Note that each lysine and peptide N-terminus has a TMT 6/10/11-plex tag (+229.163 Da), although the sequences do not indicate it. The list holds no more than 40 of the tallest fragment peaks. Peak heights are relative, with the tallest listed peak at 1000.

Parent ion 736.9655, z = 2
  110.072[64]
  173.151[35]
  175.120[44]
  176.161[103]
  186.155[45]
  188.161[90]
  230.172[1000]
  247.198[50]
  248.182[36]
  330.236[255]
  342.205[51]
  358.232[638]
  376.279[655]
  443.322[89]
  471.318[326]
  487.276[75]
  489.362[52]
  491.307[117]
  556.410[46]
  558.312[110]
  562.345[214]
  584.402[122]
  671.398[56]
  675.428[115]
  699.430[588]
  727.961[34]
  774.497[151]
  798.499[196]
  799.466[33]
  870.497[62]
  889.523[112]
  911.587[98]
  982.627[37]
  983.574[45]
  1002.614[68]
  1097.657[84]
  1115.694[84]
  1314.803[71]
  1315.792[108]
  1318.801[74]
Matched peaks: whole tag (230.17) | y1 (376.28) | b1 (358.23) | b4 (699.43) | b2 (471.32) | a1 (330.24) | y3 (562.35) | b5 (798.50) | y5 (774.50) | b3 (584.40) | y2 (491.31) | y4 (675.43) | y6 (889.52) | b6 (911.59) | a2 (443.32) | y8 (1115.69) | b8 (1097.66) | y7 (1002.61) | LID internal (342.21) | a3 (556.41) | b7 (982.63) | precursor-H2O^2+ (727.96)
Potential peptides:
  QLIDVIADK (confidence 99%)
Modified residues: only the fixed ones | Molecular formula: C61[13C]8H119N13[15N]2O19 | Monoisotopic mass: 1471.9016 Da | Matched intensity: 82% | Backbone bonds with an ion: 8 of 8 | Observed mass: 1471.916 Da | Order not shown by the fragments: none

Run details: Protease: trypsin. Peptide fragmentation: HCD.